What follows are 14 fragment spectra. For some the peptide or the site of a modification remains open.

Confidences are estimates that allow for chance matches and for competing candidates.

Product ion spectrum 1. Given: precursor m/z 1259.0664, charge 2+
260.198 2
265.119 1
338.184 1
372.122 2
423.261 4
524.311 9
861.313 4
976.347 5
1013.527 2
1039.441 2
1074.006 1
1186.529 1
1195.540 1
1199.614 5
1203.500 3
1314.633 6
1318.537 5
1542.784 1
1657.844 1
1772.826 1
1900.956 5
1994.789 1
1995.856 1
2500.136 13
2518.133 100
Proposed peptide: C[Pyro-carbamidomethyl]IDMDKDDKVDWNEFVTYLK, uncertain
Fragment assignments: 260.198 y2, 372.122 b3, 423.261 y3, 524.311 y4, 861.313 b7, 976.347 b8, 1013.527 y8, 1039.441 b17-NH3++, 1199.614 y9, 1203.500 b10, 1314.633 y10, 1318.537 b11

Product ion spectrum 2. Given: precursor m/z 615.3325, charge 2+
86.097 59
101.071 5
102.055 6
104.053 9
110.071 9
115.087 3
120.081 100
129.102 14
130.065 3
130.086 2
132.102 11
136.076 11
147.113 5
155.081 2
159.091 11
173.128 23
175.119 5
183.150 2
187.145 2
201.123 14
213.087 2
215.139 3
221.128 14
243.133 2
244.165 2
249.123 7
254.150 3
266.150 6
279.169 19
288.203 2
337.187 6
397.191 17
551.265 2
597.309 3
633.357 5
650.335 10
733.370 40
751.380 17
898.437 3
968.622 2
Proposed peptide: TVPPAMPGVTFL, uncertain
Fragment assignments: 86.097 immonium L/I, 104.053 immonium M, 120.081 immonium F, 132.102 y1, 155.081 PG internal, 173.128 a2, 201.123 b2, 221.128 TF-CO internal, 249.123 TF internal, 254.150 PGV internal, 266.150 PPA internal, 279.169 y2, 397.191 PPAM internal, 551.265 PPAMPG internal, 597.309 b6, 633.357 y6, 733.370 b8-H2O, 751.380 b8

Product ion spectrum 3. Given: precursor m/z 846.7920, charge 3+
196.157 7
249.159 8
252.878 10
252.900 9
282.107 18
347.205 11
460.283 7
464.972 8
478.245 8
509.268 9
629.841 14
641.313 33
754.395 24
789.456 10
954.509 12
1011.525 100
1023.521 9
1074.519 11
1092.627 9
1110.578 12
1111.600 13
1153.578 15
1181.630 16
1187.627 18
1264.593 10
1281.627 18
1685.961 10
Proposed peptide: YLSDPTVLAGLGAVAVGSLLYMATR, probable
Modified residues: none
Precursor mass error: -0.9 ppm
Source protein: Long-chain-fatty-acid--CoA ligase (NEMVEDRAFT_v1g239941, A7RQC0)
Fragment assignments: 249.159 a2, 347.205 y3, 478.245 y4, 641.313 y5, 754.395 y6, 954.509 y8, 1011.525 y9, 1110.578 y10, 1181.630 y11, 1187.627 b12

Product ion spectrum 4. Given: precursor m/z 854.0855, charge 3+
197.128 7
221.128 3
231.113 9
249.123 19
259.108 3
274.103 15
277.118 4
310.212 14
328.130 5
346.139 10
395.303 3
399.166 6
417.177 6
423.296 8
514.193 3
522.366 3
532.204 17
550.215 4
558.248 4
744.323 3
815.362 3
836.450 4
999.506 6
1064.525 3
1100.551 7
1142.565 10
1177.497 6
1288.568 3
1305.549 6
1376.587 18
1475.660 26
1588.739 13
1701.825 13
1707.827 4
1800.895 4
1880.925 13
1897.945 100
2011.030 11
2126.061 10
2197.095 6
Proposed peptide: EFSADIPVLIVAQN[Ammonia-loss]GHAAWC[Carbamidomethyl]NHK, uncertain; alternatively EFSADIPVLIVAQ[Ammonia-loss]NGHAAWC[Carbamidomethyl]NHK, outside chance
The fragments leave the site open.
Fragment assignments (best match): 197.128 PV internal, 249.123 a2, 259.108 b2-H2O, 274.103 SAD internal, 277.118 b2, 310.212 IPV internal, 346.139 b3-H2O, 417.177 b4-H2O, 423.296 IPVL internal, 522.366 PVLIV internal, 532.204 b5-H2O, 550.215 b5, 558.248 y4, 744.323 y5, 815.362 y6, 1142.565 y21++, 1177.497 y10, 1305.549 y11, 1376.587 y12, 1475.660 y13, 1588.739 y14, 1701.825 y15, 1800.895 y16, 1880.925 y17-NH3, 1897.945 y17, 2011.030 y18, 2126.061 y19, 2197.095 y20

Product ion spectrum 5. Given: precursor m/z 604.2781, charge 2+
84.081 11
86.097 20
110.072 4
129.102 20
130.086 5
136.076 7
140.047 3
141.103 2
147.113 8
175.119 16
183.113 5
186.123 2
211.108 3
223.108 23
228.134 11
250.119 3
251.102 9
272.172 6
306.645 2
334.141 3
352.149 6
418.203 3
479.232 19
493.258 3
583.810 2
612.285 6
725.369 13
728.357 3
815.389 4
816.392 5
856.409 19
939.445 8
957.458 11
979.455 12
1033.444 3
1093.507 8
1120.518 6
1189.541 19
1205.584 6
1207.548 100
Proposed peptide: SYTMLH[Carbamidomethyl]GADR, favoured; alternatively SYTMLHGAD[Carbamidomethyl]R, outside chance
The fragments leave the site open.
Fragment assignments (best match): 86.097 immonium L/I, 110.072 immonium H, 136.076 immonium Y, 175.119 y1, 223.108 a2, 251.102 b2, 306.645 y5++, 334.141 b3-H2O, 352.149 b3, 418.203 y4, 479.232 y8++, 612.285 y5, 725.369 y6, 856.409 y7, 939.445 y8-H2O, 957.458 y8, 1033.444 b9, 1120.518 y9, 1207.548 p

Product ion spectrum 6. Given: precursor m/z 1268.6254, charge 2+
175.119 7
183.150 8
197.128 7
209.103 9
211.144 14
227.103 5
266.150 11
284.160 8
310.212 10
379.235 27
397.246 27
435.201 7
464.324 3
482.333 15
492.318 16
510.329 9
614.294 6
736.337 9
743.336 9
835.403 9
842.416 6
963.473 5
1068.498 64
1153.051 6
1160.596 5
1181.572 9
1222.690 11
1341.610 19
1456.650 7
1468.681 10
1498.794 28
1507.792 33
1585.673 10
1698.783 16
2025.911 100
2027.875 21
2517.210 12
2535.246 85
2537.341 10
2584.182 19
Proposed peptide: IPVSLPTELEDC[Carbamidomethyl]IPEVEEFYR selected as M+1, secure
Modified residues: carbamidomethylation on C12
Source protein: Cullin-5 (NEMVEDRAFT_v1g244232, A7SC24)
Fragment assignments: 175.119 y1, 183.150 a2, 197.128 PV internal, 211.144 b2, 227.103 PE internal, 266.150 PVS-H2O internal, 284.160 PVS internal, 310.212 b3, 379.235 b4-H2O, 397.246 b4, 482.333 a5, 492.318 b5-H2O, 510.329 b5, 614.294 y4, 743.336 y5, 842.416 y6, 1068.498 y8, 1181.572 y9, 1341.610 y10, 1456.650 y11, 1585.673 y12, 1698.783 y13, 2025.911 y16, 2535.246 p

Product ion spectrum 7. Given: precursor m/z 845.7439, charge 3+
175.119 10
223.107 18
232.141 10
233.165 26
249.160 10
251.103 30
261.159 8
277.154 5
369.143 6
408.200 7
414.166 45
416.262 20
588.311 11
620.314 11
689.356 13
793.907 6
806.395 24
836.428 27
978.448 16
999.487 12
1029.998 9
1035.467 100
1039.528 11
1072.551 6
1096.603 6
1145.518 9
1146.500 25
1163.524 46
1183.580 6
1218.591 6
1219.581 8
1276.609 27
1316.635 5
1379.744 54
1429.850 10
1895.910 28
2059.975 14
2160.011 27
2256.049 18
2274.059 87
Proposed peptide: FLNTYYRPYPGYYFTGDGALR selected as M+1, secure
Modified residues: none
Source protein: Acetyl-coenzyme A synthetase (NEMVEDRAFT_v1g187737, A7SAZ3)
Fragment assignments: 175.119 y1, 233.165 a2, 261.159 b2, 416.262 y4, 588.311 y6, 689.356 y7, 836.428 y8, 999.487 y9, 1029.998 y17++, 1145.518 y10-NH3, 1218.591 b9, 1219.581 y11, 1316.635 y12, 1895.910 y16, 2160.011 y18, 2256.049 y19-H2O, 2274.059 y19

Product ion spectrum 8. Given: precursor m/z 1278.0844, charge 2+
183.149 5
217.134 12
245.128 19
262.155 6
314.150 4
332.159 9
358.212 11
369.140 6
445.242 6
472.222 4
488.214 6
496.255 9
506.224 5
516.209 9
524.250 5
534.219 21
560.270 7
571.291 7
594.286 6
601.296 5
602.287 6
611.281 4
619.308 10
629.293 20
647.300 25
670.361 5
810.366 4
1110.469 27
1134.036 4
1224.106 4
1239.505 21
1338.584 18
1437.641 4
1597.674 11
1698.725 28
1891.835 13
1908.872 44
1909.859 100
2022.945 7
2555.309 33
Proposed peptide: SDSPFLPITC[Carbamidomethyl]VVEGNETDDFNKA, probable
Modified residues: carbamidomethylation on C10
Precursor mass error: +0.4 ppm
Source protein: Gelsolin-like domain-containing protein (NEMVEDRAFT_v1g98719, A7RZ87)
Termini: one end was not made by the enzyme
Fragment assignments: 217.134 PF-CO internal, 245.128 PF internal, 314.150 SPF-H2O internal, 332.159 SPF internal, 358.212 PFL internal, 369.140 b4-H2O, 445.242 SPFL internal, 472.222 PITC[Carbamidomethyl] internal, 488.214 C[Carbamidomethyl]VVE internal, 506.224 a5, 516.209 b5-H2O, 534.219 b5, 571.291 PITC[Carbamidomethyl]V internal, 594.286 y5, 619.308 a6, 629.293 b6-H2O, 647.300 b6, 670.361 PITC[Carbamidomethyl]VV internal, 810.366 y7, 1110.469 y10, 1239.505 y11, 1338.584 y12, 1437.641 y13, 1597.674 y14, 1698.725 y15, 1891.835 y17-NH3, 1908.872 y17

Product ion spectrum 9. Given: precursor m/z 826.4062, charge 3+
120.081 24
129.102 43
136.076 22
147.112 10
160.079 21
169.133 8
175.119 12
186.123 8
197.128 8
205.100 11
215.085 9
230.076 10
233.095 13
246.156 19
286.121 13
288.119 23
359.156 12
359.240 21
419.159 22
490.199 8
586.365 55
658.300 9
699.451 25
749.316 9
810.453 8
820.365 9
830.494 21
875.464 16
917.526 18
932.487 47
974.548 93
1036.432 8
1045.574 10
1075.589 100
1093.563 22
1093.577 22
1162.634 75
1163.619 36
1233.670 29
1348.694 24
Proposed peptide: NDYLFRM[Oxidation]TADASTGSMIGAVIAR selected as M+1, secure
Modified residues: oxidation on M7
Fragment assignments: 120.081 immonium F, 136.076 immonium Y, 175.119 y1, 230.076 b2, 246.156 y2, 288.119 TAD internal, 359.156 TADA internal, 359.240 y3, 586.365 y6, 699.451 y7, 830.494 y8, 917.526 y9, 974.548 y10, 1075.589 y11, 1162.634 y12, 1233.670 y13, 1348.694 y14

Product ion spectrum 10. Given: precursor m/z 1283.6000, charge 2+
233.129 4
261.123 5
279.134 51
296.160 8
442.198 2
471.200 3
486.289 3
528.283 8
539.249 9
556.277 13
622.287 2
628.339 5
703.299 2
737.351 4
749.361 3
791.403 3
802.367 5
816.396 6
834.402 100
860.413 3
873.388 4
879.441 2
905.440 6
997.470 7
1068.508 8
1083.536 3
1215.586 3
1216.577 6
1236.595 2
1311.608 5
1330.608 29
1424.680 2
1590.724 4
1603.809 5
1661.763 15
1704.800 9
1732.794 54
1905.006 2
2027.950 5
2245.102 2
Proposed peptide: GNDEVFVVHAFDPYAAPPTPYPY, secure
Modified residues: none
Precursor mass error: +0.1 ppm
Source protein: UspA domain-containing protein (NEMVEDRAFT_v1g240837, A7RUT2)
Termini: one end was not made by the enzyme
Fragment assignments: 261.123 y2-H2O, 279.134 y2, 296.160 PPT internal, 442.198 y3, 471.200 HAFD internal, 539.249 y4, 556.277 PPTPY internal, 622.287 y5-H2O, 737.351 y6, 816.396 y7-H2O, 834.402 y7, 860.413 b8, 905.440 y8, 997.470 b9, 1068.508 b10, 1215.586 b11, 1236.595 y11, 1330.608 b12, 1590.724 b14, 1661.763 b15, 1704.800 a16, 1732.794 b16, 2027.950 b19

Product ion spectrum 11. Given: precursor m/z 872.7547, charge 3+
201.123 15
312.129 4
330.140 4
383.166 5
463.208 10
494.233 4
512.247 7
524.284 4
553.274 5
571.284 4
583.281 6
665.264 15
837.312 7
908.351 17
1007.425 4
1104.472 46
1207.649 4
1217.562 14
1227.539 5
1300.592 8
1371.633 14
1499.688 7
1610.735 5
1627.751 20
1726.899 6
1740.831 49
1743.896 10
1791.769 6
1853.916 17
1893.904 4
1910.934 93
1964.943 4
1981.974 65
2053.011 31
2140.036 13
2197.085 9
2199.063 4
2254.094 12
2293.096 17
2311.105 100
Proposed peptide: TVGGGSAAGILQQAM[Carbamidomethyl]LPVAGDSDC[Carbamidomethyl]QR, outside chance
Fragment assignments: 201.123 b2, 463.208 y3, 512.247 b7-H2O, 583.281 b8-H2O, 665.264 y5, 837.312 y7, 908.351 y8, 1007.425 y9, 1104.472 y10, 1217.562 y11, 2140.036 y20-H2O

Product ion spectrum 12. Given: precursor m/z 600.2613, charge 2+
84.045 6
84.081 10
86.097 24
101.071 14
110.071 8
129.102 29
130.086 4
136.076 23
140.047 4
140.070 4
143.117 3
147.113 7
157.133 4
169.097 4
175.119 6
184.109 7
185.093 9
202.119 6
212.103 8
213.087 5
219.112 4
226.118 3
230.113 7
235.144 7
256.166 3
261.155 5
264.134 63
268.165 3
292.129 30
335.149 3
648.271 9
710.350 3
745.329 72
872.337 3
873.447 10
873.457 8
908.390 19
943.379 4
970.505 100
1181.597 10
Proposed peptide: [Carbamidomethyl]-AYYPPSEC[Carbamidomethyl]R, favoured
Fragment assignments: 84.045 immonium E-H2O, 101.071 a1, 136.076 immonium Y, 175.119 y1, 185.093 PS internal, 264.134 a2, 292.129 b2, 335.149 y2, 648.271 y5, 745.329 y6, 908.390 y7

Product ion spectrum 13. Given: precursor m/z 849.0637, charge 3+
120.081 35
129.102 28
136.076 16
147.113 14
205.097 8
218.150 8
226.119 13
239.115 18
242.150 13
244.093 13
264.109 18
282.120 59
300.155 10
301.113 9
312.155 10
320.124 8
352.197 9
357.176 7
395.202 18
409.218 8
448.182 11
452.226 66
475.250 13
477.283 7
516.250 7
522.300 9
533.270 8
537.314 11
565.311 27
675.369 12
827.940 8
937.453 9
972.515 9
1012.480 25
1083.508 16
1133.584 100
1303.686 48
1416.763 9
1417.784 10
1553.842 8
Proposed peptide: FGDQILQIDGENMAGFDTDKAMK selected as M+1, probable
Modified residues: none
Source protein: PDZ domain-containing protein (NEMVEDRAFT_v1g101975, A7S2D9)
Fragment assignments: 120.081 immonium F, 129.102 y1-H2O, 147.113 y1, 205.097 b2, 320.124 b3, 448.182 b4, 477.283 y4, 937.453 y8-H2O, 1012.480 y9, 1083.508 y10

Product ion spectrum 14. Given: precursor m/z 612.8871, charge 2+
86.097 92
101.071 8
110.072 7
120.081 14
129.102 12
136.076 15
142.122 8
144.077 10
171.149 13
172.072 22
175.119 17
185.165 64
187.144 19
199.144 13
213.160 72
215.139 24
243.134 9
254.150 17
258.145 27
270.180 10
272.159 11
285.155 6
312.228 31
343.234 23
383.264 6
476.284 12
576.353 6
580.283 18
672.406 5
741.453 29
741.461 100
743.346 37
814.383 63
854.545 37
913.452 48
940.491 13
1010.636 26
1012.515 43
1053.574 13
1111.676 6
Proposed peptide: ITGVLPTLAALR, secure
Modified residues: none
Precursor mass error: -0.4 ppm
Source protein: Vitellogenin (NEMVEDRAFT_v1g205229, A7S177)
Termini: one end was not made by the enzyme
Fragment assignments: 86.097 immonium L/I, 175.119 y1, 187.144 a2, 215.139 b2, 254.150 b3-H2O, 258.145 TGV internal, 270.180 GVL internal, 272.159 b3, 741.461 y7, 854.545 y8, 1010.636 y10, 1111.676 y11

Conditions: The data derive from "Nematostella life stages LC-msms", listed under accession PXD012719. This sample is of Nematostella vectensis origin. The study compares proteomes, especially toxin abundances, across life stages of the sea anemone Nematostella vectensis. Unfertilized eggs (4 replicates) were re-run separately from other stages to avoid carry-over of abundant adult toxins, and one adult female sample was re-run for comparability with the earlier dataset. The digestion used trypsin. The data come from Q Exactive. The software merged each recognised isotope cluster into one peak at charge 1.